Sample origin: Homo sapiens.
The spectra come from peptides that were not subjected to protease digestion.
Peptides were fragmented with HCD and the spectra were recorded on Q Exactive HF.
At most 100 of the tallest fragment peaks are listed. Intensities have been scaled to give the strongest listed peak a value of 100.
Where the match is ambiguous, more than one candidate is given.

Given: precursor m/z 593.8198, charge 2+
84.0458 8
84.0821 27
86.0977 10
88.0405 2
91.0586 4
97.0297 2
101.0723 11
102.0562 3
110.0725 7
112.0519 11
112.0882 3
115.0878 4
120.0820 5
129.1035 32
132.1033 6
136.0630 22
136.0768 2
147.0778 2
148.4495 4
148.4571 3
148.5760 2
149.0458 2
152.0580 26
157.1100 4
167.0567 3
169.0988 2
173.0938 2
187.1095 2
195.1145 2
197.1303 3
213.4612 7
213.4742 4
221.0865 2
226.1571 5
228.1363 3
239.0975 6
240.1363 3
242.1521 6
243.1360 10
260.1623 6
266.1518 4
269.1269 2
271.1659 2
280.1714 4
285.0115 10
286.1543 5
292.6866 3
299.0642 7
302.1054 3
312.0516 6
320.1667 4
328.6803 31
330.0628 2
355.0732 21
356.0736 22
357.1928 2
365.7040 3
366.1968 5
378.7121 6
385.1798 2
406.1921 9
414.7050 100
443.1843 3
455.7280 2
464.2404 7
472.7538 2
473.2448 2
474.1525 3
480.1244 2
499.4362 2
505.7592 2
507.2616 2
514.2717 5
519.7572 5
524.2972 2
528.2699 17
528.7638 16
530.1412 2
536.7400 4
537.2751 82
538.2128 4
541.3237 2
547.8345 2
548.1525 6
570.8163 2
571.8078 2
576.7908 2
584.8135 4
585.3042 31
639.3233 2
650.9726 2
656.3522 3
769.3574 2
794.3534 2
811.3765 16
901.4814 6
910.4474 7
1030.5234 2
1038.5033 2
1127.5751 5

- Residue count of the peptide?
  It contains 10 residues.

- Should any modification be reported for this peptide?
  No, none.

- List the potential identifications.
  {"REVRDGDVQL": "99%"}

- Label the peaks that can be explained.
  84.0458 (E-H2O immonium) | 86.0977 (L/I immonium) | 88.0405 (D immonium) | 101.0723 (Q immonium) | 102.0562 (E immonium) | 112.0882 (R-NH3 immonium) | 132.1033 (y1+) | 242.1521 (y2-H2O+) | 243.1360 (y2-NH3+) | 260.1623 (y2+) | 269.1269 (b2-NH3+) | 286.1543 (b2+) | 320.1667 (b5-NH3++) | 328.6803 (b5++) | 357.1928 (b6++) | 406.1921 (b7-NH3++) | 414.7050 (b7++) | 455.7280 (b8-NH3++) | 464.2404 (b8++) | 519.7572 (b9-NH3++) | 524.2972 (b4-NH3+) | 528.2699 (b9++) | 528.7638 (b9++ 13C) | 541.3237 (b4+) | 584.8135 (parent-H2O++) | 585.3042 (parent-NH3++) | 639.3233 (b5-NH3+) | 656.3522 (b5+) | 811.3765 (b7-NH3+) | 901.4814 (y8+) | 910.4474 (b8-NH3+) | 1030.5234 (y9+) | 1038.5033 (b9-NH3+)